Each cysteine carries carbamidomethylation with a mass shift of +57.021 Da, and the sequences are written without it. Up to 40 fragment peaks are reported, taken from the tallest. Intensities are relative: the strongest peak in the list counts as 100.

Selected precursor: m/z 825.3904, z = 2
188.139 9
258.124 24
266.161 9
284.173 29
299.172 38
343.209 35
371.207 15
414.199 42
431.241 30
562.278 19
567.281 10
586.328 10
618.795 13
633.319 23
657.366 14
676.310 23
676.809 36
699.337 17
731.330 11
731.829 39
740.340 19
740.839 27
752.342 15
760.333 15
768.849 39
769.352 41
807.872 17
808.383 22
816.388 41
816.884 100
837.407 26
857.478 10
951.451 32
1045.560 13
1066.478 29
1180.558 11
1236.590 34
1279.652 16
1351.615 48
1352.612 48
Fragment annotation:
284.173: y2 +HK
431.241: y3 +F
562.278: y4 +M
633.319: y5 +A
837.407: y7 +GF
951.451: y8 +N
1066.478: y9 +D
1236.590: y11 +GL
618.795: y11^2+
1351.615: y12 +N(+0.98)
676.310: y12^2+
740.340: y13^2+ +Q
768.849: y14^2+ +G
299.172: b3 +LGQ
414.199: b4 +N(+0.98)
699.337: b7 +GLD
752.342: b14^2+
266.161: y2-H2O
731.330: y13-H2O^2+
731.829: y13-NH3^2+
760.333: y14-NH3^2+
567.281: b6-NH3
816.388: precursor-H2O^2+
816.884: precursor-NH3^2+
676.809: y12^2+ iso1
740.839: y13^2+ iso1
769.352: y14^2+ iso1
1352.612: y12 iso1
Best candidate: LGQN(+0.98)GLDNGFAMFHK
Posterior probability: 99%
Matched intensity: 81%
Cleavages seen: 12 of 14
From protein: Peroxisomal acyl-coenzyme A oxidase 3 (ACOX3, O15254)
Measured neutral mass: 1648.766 Da
Order not shown by the fragments: G5-L6, G9-F10

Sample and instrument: Sample species: Homo sapiens. Digested with trypsin. Fragmented using HCD.